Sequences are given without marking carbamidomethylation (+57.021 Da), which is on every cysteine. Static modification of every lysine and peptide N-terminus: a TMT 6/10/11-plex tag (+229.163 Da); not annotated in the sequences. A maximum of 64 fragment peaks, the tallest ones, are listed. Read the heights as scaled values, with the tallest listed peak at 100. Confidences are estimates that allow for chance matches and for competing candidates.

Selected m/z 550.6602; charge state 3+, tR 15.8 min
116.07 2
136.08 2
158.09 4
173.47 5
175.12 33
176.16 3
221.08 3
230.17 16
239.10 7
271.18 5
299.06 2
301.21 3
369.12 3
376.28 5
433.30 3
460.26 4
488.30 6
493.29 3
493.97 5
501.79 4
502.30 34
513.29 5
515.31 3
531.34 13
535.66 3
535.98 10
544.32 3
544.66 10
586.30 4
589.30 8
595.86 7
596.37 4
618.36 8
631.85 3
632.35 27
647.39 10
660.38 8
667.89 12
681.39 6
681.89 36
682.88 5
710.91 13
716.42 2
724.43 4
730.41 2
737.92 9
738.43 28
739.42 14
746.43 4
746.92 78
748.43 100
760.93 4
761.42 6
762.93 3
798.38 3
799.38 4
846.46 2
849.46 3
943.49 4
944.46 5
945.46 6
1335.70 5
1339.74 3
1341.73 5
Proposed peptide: TEEGKPYVLR, 99%
Precursor mass error: +2.0 ppm; Intensity explained: 38%; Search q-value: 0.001; Protein: Aspartate aminotransferase (CHLRE_09g387726v5, A8J129); Residues: 62-71; Protein's organism: Chlamydomonas reinhardtii; Measured neutral mass: 1648.959 Da; Order not shown by the fragments: G4-K5, P6-Y7
Interpreted peaks:
* 175.12 = y1
* 647.39 = y5
* 531.34 = y7 2+
* 595.86 = y8 2+
* 660.38 = y9 2+
* 460.26 = b2
* 589.30 = b3
* 502.30 = b5 2+
* 632.35 = b7 2+
* 681.89 = b8 2+
* 738.43 = b9 2+
* 158.09 = y1-NH3
* 271.18 = y2-NH3
* 493.29 = b5-H2O 2+
* 544.66 = parent-H2O 3+
* 136.08 = Y immonium
* 230.17 = intact tag

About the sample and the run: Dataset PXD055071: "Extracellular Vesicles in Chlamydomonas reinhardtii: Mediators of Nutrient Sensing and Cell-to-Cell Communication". Sample source (organism): Chlamydomonas reinhardtii. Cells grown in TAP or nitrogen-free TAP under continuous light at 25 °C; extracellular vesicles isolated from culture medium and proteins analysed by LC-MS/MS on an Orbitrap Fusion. Sample details: material: extracellular vesicles from culture medium. The sample was digested using trypsin. Tandem mass spectra were obtained on Orbitrap Fusion by means of HCD fragmentation.